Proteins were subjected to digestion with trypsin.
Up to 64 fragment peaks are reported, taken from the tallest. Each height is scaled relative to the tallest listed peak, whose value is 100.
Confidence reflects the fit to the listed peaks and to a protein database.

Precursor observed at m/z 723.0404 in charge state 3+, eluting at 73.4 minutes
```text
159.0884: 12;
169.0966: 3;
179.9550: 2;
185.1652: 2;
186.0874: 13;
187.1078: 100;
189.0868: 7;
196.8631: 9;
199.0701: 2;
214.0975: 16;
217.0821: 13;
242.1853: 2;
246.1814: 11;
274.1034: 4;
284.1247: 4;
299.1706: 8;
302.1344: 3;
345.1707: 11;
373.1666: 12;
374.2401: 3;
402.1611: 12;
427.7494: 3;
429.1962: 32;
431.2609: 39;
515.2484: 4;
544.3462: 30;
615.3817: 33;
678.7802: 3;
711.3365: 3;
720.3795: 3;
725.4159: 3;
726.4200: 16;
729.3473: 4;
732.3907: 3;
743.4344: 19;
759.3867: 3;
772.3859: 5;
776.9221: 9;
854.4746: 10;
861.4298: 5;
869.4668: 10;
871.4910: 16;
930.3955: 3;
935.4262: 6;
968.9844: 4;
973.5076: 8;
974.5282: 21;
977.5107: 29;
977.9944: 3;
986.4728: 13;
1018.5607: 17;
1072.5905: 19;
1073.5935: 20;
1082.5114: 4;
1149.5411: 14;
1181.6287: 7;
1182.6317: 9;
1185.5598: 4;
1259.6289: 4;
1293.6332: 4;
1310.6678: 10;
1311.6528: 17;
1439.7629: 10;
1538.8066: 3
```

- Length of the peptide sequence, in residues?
  It contains 19 residues.

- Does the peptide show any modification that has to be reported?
  Nope.

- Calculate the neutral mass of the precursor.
  With 1.00728 as the proton mass, (m/z − 1.00728) × 3 = 2166.099 Da.

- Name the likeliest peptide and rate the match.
  1) DVSEGQIKEYFQQAIGQVK [almost certain]

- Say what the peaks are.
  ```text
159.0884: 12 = none;
169.0966: 3 = none;
179.9550: 2 = none;
185.1652: 2 = none;
186.0874: 13 = int. GQ;
187.1078: 100 = a2;
189.0868: 7 = int. SE-CO;
196.8631: 9 = none;
199.0701: 2 = int. SE-H2O;
214.0975: 16 = none;
217.0821: 13 = int. SE;
242.1853: 2 = int. IK;
246.1814: 11 = y2;
274.1034: 4 = int. SEG;
284.1247: 4 = b3-H2O;
299.1706: 8 = int. GQI;
302.1344: 3 = b3;
345.1707: 11 = none;
373.1666: 12 = none;
374.2401: 3 = y3;
402.1611: 12 = int. SEGQ;
427.7494: 3 = none;
429.1962: 32 = none;
431.2609: 39 = y4;
515.2484: 4 = none;
544.3462: 30 = y5;
615.3817: 33 = y6;
678.7802: 3 = none;
711.3365: 3 = b7-H2O;
720.3795: 3 = none;
725.4159: 3 = none;
726.4200: 16 = y7-NH3;
729.3473: 4 = b7;
732.3907: 3 = none;
743.4344: 19 = y7;
759.3867: 3 = none;
772.3859: 5 = none;
776.9221: 9 = none;
854.4746: 10 = y8-NH3;
861.4298: 5 = none;
869.4668: 10 = none;
871.4910: 16 = y8;
930.3955: 3 = none;
935.4262: 6 = none;
968.9844: 4 = none;
973.5076: 8 = none;
974.5282: 21 = none;
977.5107: 29 = none;
977.9944: 3 = none;
986.4728: 13 = b9;
1018.5607: 17 = y9;
1072.5905: 19 = none;
1073.5935: 20 = none;
1082.5114: 4 = none;
1149.5411: 14 = b10;
1181.6287: 7 = y10;
1182.6317: 9 = y10 M+1;
1185.5598: 4 = none;
1259.6289: 4 = none;
1293.6332: 4 = y11-NH3;
1310.6678: 10 = y11;
1311.6528: 17 = none;
1439.7629: 10 = none;
1538.8066: 3 = none
```